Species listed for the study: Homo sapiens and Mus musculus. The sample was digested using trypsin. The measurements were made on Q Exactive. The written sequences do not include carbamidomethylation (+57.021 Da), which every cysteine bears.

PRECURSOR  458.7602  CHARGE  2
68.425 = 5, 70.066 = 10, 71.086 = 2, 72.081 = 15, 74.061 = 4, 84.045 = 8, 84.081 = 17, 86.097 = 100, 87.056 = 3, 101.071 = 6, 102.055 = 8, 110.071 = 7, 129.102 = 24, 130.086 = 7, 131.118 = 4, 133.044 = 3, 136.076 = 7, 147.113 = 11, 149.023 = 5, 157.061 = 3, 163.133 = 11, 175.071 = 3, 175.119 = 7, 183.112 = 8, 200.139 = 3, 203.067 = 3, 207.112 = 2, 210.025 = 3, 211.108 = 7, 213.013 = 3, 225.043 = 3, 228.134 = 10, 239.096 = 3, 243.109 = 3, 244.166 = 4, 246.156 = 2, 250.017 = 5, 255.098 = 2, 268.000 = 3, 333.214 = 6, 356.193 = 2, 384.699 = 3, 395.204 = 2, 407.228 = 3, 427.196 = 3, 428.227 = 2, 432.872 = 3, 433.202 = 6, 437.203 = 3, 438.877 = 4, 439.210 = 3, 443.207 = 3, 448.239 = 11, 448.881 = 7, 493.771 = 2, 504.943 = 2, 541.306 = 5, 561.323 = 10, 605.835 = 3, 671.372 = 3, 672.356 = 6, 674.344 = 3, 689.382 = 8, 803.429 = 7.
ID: LNQIDSVK, near certain
Chemical formula: C39H69N11O14
Precursor mass error: +3.6 ppm
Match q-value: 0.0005
From protein: Alpha-2-HS-glycoprotein (AHSG, P12763)
Location: 60-67
Peptide ends: one end was not made by the enzyme
Order taken from the database: S6-V7
Peak identities:
68.425 = 5 = unknown, 70.066 = 10 = unknown, 71.086 = 2 = unknown, 72.081 = 15 = immonium V, 74.061 = 4 = unknown, 84.045 = 8 = immonium Q-17, 84.081 = 17 = immonium K-17, 86.097 = 100 = immonium L/I, 87.056 = 3 = immonium N, 101.071 = 6 = immonium Q, 102.055 = 8 = unknown, 110.071 = 7 = unknown, 129.102 = 24 = y1-18, 130.086 = 7 = y1-17, 131.118 = 4 = unknown, 133.044 = 3 = unknown, 136.076 = 7 = unknown, 147.113 = 11 = y1, 149.023 = 5 = unknown, 157.061 = 3 = unknown, 163.133 = 11 = unknown, 175.071 = 3 = int. DS-28, 175.119 = 7 = unknown, 183.112 = 8 = unknown, 200.139 = 3 = a2, 203.067 = 3 = int. DS, 207.112 = 2 = unknown, 210.025 = 3 = unknown, 211.108 = 7 = b2-17, 213.013 = 3 = unknown, 225.043 = 3 = unknown, 228.134 = 10 = b2, 239.096 = 3 = unknown, 243.109 = 3 = int. NQ, 244.166 = 4 = unknown, 246.156 = 2 = unknown, 250.017 = 5 = unknown, 255.098 = 2 = unknown, 268.000 = 3 = unknown, 333.214 = 6 = y3, 356.193 = 2 = b3, 384.699 = 3 = unknown, 395.204 = 2 = unknown, 407.228 = 3 = unknown, 427.196 = 3 = unknown, 428.227 = 2 = unknown, 432.872 = 3 = unknown, 433.202 = 6 = unknown, 437.203 = 3 = unknown, 438.877 = 4 = unknown, 439.210 = 3 = unknown, 443.207 = 3 = unknown, 448.239 = 11 = y4, 448.881 = 7 = unknown, 493.771 = 2 = unknown, 504.943 = 2 = unknown, 541.306 = 5 = unknown, 561.323 = 10 = y5, 605.835 = 3 = unknown, 671.372 = 3 = y6-18, 672.356 = 6 = y6-17, 674.344 = 3 = unknown, 689.382 = 8 = y6, 803.429 = 7 = y7.